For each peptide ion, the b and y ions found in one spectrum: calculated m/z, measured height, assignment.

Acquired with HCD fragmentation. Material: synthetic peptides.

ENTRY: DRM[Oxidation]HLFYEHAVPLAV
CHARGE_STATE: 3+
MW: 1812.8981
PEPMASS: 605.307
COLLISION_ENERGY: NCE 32
#m/z  I(rel) %  label
118.09  28  y1+
189.12  24  y2+
272.14  1  b2+
278.62  2  b4++
302.21  1  y3+
335.16  3  b5++
399.26  8  y4+
408.69  2  b6++
419.17  1  b3+
490.23  2  b7++
554.75  8  b8++
556.23  4  b4+
623.28  61  b9++
658.80  100  b10++
669.31  3  b5+
708.33  75  b11++
756.86  6  b12++
813.40  9  b13++
816.38  2  b6+
848.92  2  b14++
979.45  2  b7+
1108.49  8  b8+
1245.55  1  b9+
1316.58  1  b10+
1415.65  2  b11+

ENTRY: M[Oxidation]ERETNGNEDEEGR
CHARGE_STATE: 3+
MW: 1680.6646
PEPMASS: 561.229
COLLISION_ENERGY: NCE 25
#m/z  I(rel) %  label
175.12  2  y1+
232.14  25  y2+
245.62  1  y4++
277.09  3  b2+
303.13  4  y5++
332.14  5  b5++
361.18  30  y3+
367.65  5  y6++
389.16  14  b6++
417.67  17  b7++
424.67  11  y7++
433.19  3  b3+
453.18  8  y8++
474.70  27  b8++
490.23  49  y4+
510.20  3  y9++
539.22  36  b9++
562.23  9  b4+
596.73  10  b10++
605.25  100  y5+
661.25  3  b11++
663.28  16  b5+
703.30  5  y12++
725.77  1  b12++
734.30  56  y6+
767.82  3  y13++
777.32  24  b6+
834.34  25  b7+
848.34  13  y7+
905.36  12  y8+
948.38  13  b8+
1019.40  2  y9+
1077.43  2  b9+

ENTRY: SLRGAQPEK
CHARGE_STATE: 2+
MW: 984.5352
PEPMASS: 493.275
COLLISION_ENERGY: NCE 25
#m/z  I(rel) %  label
147.11  38  y1+
201.12  3  b2+
276.16  2  y2+
355.70  14  b7++
357.22  4  b3+
373.21  47  y3+
420.22  11  b8++
613.34  100  b6+
629.33  8  y6+
839.44  57  b8+

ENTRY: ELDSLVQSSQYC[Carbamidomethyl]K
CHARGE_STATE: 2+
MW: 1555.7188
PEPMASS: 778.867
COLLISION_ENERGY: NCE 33
#m/z  I(rel) %  label
147.11  69  y1+
243.13  36  b2+
307.14  63  y2+
358.16  22  b3+
445.19  28  b4+
470.21  62  y3+
558.28  19  b5+
598.27  23  y4+
685.30  46  y5+
772.33  80  y6+
900.39  83  y7+
999.46  100  y8+
1112.54  19  y9+
1199.57  23  y10+
1314.60  36  y11+